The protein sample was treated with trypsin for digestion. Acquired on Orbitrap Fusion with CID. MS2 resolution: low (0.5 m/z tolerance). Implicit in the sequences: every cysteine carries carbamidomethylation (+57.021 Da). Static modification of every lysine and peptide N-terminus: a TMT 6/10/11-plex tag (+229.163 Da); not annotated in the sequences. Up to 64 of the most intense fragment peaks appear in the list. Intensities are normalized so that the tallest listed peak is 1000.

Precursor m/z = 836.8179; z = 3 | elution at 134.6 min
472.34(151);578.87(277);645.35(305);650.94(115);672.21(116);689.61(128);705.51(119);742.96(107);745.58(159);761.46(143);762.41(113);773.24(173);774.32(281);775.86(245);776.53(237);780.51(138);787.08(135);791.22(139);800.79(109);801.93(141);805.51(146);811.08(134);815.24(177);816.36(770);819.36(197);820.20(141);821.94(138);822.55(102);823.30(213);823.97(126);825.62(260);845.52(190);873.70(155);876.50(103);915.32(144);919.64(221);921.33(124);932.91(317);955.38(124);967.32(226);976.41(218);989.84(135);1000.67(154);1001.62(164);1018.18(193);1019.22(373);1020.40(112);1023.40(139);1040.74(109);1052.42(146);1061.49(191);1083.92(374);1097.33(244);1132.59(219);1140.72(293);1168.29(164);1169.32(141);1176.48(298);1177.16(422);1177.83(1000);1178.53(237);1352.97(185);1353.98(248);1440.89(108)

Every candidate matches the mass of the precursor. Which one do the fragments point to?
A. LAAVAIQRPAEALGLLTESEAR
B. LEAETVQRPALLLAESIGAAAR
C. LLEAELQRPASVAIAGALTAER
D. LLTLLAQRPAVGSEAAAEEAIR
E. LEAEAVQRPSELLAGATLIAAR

B
The matched b and y ions number 4 for A, 17 for B, 2 for C, 4 for D and 8 for E.

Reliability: 99%
Matched peaks: b2 472.34, b8++ 578.87, y7 645.35, b4 672.21, b5 773.24, y8 774.32, b12++ 775.86, y16++ 819.36, y9 845.52, b15++ 932.91, b16++ 976.41, b7 1000.67, y20++ 1019.22, b18++ 1061.49, y21++ 1083.92, y14 1352.97